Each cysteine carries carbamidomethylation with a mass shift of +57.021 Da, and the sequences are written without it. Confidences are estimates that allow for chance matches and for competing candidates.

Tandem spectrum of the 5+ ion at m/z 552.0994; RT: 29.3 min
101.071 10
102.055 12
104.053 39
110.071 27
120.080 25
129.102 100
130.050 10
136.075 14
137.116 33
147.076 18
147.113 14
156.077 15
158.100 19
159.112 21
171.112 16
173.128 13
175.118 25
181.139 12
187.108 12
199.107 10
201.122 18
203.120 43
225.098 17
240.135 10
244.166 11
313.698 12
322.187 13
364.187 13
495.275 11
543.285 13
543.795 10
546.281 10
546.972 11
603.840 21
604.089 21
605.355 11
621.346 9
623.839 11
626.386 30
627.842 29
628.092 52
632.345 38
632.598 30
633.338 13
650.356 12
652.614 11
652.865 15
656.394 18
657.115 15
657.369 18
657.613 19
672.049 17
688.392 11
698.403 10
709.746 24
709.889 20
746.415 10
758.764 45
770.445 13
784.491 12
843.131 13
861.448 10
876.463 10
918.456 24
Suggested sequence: MVN[+0.9840]HFIAEFKRKHKKDISENKR (85%); alternatively something else (15%)
Precursor mass error: -3.6 ppm; Bond coverage: 10 of 21; Organism: Homo sapiens; Neutral mass: 2755.461 Da; Order not fixed by the main ion series: M1-H4, A7-E8, F9-K12, H13-K14, S18-K21
Peaks accounted for:
101.071 10 ?
102.055 12 E immonium
104.053 39 M immonium
110.071 27 H immonium
120.080 25 F immonium
129.102 100 ?
130.050 10 ?
136.075 14 ?
137.116 33 ?
147.076 18 ?
147.113 14 ?
156.077 15 ?
158.100 19 ?
159.112 21 ?
171.112 16 ?
173.128 13 ?
175.118 25 y1
181.139 12 ?
187.108 12 ?
199.107 10 ?
201.122 18 ?
203.120 43 a2
225.098 17 ?
240.135 10 ?
244.166 11 ?
313.698 12 ?
322.187 13 ?
364.187 13 ?
495.275 11 y8^2
543.285 13 ?
543.795 10 ?
546.281 10 ?
546.972 11 ?
603.840 21 ?
604.089 21 ?
605.355 11 y14^3
621.346 9 ?
623.839 11 ?
626.386 30 ?
627.842 29 y10^2
628.092 52 ?
632.345 38 ?
632.598 30 ?
633.338 13 y5
650.356 12 ?
652.614 11 ?
652.865 15 ?
656.394 18 ?
657.115 15 ?
657.369 18 ?
657.613 19 ?
672.049 17 y16^3
688.392 11 ?
698.403 10 ?
709.746 24 y17^3
709.889 20 ?
746.415 10 y6
758.764 45 y18^3
770.445 13 ?
784.491 12 ?
843.131 13 ?
861.448 10 y7
876.463 10 ?
918.456 24 ?

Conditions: Biological source: Homo sapiens. The peptides come from proteins digested with trypsin. Note that fragmentation was by HCD.